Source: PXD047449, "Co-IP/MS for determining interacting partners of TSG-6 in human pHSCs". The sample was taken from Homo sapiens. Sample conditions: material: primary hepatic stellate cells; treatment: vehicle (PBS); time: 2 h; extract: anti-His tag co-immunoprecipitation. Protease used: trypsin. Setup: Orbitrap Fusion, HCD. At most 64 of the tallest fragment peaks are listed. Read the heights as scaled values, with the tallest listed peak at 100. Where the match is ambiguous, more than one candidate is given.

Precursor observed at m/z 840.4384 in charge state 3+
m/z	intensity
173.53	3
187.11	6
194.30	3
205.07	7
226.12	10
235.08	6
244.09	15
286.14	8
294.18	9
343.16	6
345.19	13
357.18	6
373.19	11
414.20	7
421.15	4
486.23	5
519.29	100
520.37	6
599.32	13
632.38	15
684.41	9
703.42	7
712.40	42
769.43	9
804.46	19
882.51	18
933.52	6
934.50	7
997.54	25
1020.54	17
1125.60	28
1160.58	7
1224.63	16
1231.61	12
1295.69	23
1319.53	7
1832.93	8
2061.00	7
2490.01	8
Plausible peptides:
  DVDRIIGLDQVAGM(+15.99)SETALPGAFK - 99%
Modifications: oxidation on M14 | Theoretical neutral mass: 2518.2737 Da | Precursor mass error: +7.8 ppm | Explained intensity: 79% | Bonds covered: 15 of 23 | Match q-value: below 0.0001 | Protein: Myosin-9 (MYH9, P35579) | Location: 614-637 | Stretches of unproven order: D1-R4, V11-A12, G13-M14, P20-A22, F23-K24
Ions assigned:
294.18,y_2
519.29,y_5
632.38,y_6
703.42,y_7
804.46,y_8
933.52,y_9
1020.54,y_10
486.23,b_4
599.32,b_5
712.40,b_6
769.43,b_7
882.51,b_8
997.54,b_9
1125.60,b_10
1295.69,b_12
187.11,a_2
684.41,a_6
205.07,GM(+15.99) internal
226.12,PGA internal
235.08,M(+15.99)S internal
244.09,DQ internal
286.14,GLD internal
343.16,DQV internal
357.18,LDQ internal
414.20,GLDQ internal